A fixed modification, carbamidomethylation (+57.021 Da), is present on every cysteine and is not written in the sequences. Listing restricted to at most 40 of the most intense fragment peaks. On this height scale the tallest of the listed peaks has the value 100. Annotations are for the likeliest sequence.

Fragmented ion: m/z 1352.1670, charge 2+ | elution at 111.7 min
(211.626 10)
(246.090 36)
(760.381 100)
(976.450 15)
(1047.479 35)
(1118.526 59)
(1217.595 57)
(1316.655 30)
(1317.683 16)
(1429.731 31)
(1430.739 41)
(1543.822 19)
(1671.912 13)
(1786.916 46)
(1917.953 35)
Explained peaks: 760.381 = y7; 976.450 = y9; 1047.479 = y10; 1118.526 = y11; 1217.595 = y12; 1316.655 = y13; 1429.731 = y14; 246.090 = b2; 1430.739 = y14 isotope
Candidates: {"NMITGAAQMDGAILVVAATDGPMAQTR": 0.90}
Error: +0.2 ppm | Explained intensity: 74% | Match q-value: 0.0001 | Stretches of unproven order: N1-M2, I3-I13, T19-D20, G21-R27

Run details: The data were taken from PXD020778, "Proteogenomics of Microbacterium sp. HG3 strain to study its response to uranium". Species: Microbacterium sp. Conditions of this sample: strain: HG3. Digestion enzyme: trypsin. Note that the instrument was Q Exactive HF.